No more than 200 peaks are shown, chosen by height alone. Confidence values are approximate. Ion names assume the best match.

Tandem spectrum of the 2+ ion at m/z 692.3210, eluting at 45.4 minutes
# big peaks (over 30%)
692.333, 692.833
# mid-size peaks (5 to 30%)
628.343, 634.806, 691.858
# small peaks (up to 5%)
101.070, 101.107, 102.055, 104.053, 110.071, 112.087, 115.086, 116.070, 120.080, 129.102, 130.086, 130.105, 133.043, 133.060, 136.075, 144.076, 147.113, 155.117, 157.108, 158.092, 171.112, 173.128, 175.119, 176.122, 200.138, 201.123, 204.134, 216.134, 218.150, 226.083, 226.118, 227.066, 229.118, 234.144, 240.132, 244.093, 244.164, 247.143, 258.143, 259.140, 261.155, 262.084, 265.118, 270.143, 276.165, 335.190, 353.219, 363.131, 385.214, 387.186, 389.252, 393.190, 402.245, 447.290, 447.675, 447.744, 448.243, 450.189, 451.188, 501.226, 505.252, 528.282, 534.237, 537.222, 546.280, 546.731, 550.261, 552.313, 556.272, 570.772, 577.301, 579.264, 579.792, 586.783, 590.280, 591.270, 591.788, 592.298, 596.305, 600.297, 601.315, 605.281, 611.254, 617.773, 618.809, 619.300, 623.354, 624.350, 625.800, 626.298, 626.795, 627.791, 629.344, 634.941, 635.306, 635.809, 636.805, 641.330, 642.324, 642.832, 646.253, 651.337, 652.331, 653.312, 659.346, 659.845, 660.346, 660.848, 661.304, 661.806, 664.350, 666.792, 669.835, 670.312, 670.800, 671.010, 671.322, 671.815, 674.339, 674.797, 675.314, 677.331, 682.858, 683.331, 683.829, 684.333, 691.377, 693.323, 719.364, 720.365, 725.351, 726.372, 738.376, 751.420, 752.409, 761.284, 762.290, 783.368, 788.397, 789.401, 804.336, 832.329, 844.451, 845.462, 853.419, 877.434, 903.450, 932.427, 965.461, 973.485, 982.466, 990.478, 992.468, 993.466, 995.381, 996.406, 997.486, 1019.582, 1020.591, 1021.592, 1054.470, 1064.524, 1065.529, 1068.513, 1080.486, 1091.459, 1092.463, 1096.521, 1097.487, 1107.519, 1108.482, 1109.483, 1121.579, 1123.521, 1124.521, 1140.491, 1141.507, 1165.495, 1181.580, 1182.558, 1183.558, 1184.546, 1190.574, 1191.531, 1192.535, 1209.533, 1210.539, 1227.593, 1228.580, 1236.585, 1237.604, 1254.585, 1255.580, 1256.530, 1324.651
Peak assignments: 175.119 (y1 +R); 276.165 (y2 +T); 389.252 (y3 +L); 552.313 (y4 +Y); 623.354 (y5 +A); 738.376 (y6 +D); 447.744 (y7^2 +R); 505.252 (y8^2 +D); 570.772 (y9^2 +M); 634.806 (y10^2 +Q); 244.093 (b2 +DQ); 646.253 (b5 +MDR); 761.284 (b6 +D); 832.329 (b7 +A); 995.381 (b8 +Y); 1108.482 (b9 +L); 1209.533 (b10 +T); 157.108 (y1-H2O); 158.092 (y1-NH3); 259.140 (y2-NH3); 720.365 (y6-H2O); 877.434 (y7-NH3); 992.468 (y8-NH3); 1123.521 (y9-NH3); 625.800 (y10-H2O^2); 626.298 (y10-NH3^2); 226.083 (b2-H2O); 227.066 (b2-NH3); 1091.459 (b9-NH3); 1191.531 (b10-H2O); 101.070 (Q immonium); 104.053 (M immonium); 112.087 (R-NH3 immonium); 136.075 (Y immonium); 176.122 (y1 13C); 448.243 (y7^2 13C); 626.795 (y10-NH3^2 13C); 635.306 (y10^2 13C); 635.809 (y10^2 13C2); 762.290 (b6 13C); 993.466 (y8-NH3 13C); 1109.483 (b9 13C); 1124.521 (y9-NH3 13C); 1192.535 (b10-H2O 13C); 1210.539 (b10 13C)
Sequences that fit: {"DQMDRDAYLTR": 0.99}
Theoretical neutral mass: 1382.6249 Da; Precursor mass error: +1.9 ppm; Share of listed intensity explained: 14%; Bond coverage: 10 of 10; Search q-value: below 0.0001; Order not fixed by the main ion series: none

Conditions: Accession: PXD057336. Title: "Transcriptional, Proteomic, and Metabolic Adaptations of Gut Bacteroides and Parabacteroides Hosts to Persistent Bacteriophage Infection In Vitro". The study asks how gut Bacteroides and Parabacteroides hosts adapt to persistent phage infection (crAss-like and other phages), allowing phage and host to coexist. Four phage-host pairs were serially co-cultured with phage, or without phage as controls, for 5 days in FAB medium, with 4 biological replicates each. Cell pellets and culture supernatants were collected at mid-log phase on day 5 for proteomics. The protease here was trypsin. Instrument: Orbitrap Exploris 480 (fragmentation by HCD).